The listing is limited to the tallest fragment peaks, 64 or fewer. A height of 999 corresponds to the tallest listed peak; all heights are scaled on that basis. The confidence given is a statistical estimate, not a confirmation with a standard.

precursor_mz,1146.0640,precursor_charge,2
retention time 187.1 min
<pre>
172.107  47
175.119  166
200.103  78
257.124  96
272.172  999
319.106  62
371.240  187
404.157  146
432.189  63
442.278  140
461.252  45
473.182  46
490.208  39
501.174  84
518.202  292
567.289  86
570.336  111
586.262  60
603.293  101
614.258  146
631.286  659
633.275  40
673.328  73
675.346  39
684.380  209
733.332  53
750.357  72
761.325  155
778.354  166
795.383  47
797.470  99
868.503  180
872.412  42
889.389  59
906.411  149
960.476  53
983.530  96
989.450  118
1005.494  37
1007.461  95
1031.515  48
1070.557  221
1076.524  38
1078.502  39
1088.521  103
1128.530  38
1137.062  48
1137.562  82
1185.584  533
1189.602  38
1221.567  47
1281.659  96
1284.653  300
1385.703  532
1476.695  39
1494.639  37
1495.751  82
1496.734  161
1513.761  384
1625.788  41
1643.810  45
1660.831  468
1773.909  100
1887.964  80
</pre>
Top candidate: [+57.0215]-AAGM[+15.9949]NLFQTVDSDALNQAVPR
Probability correct: 0.45
Measured neutral mass: 2290.113 Da
Matched peaks:
<pre>
172.107  47 a2
175.119  166 y1
200.103  78 b2
257.124  96 b3
272.172  999 y2
319.106  62 int(GM[+15.9949]N)
371.240  187 y3
404.157  146 b4
432.189  63 int(GM[+15.9949]NL)
442.278  140 y4
461.252  45 n/a
473.182  46 n/a
490.208  39 a5
501.174  84 b5-NH3
518.202  292 b5
567.289  86 b6-CH4SO
570.336  111 y5
586.262  60 n/a
603.293  101 a6
614.258  146 b6-NH3
631.286  659 b6
633.275  40 n/a
673.328  73 n/a
675.346  39 n/a
684.380  209 y6
733.332  53 n/a
750.357  72 a7
761.325  155 b7-NH3
778.354  166 b7
795.383  47 n/a
797.470  99 y7
868.503  180 y8
872.412  42 n/a
889.389  59 b8-NH3
906.411  149 b8
960.476  53 n/a
983.530  96 y9
989.450  118 b9-H2O
1005.494  37 n/a
1007.461  95 b9
1031.515  48 n/a
1070.557  221 y10
1076.524  38 n/a
1078.502  39 n/a
1088.521  103 b10-H2O
1128.530  38 n/a
1137.062  48 prec-H2O²⁺
1137.562  82 prec-H2O²⁺ isotope
1185.584  533 y11
1189.602  38 n/a
1221.567  47 b11
1281.659  96 n/a
1284.653  300 y12
1385.703  532 y13
1476.695  39 n/a
1494.639  37 n/a
1495.751  82 y14-H2O
1496.734  161 y14-NH3
1513.761  384 y14
1625.788  41 n/a
1643.810  45 y15-NH3
1660.831  468 y15
1773.909  100 y16
1887.964  80 y17
</pre>

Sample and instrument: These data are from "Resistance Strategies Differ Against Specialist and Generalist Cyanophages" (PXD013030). The sample: organism: Synechococcus; treatment: cyanophage infection. Digest: trypsin. The spectra come from Q Exactive, and fragmentation was by HCD.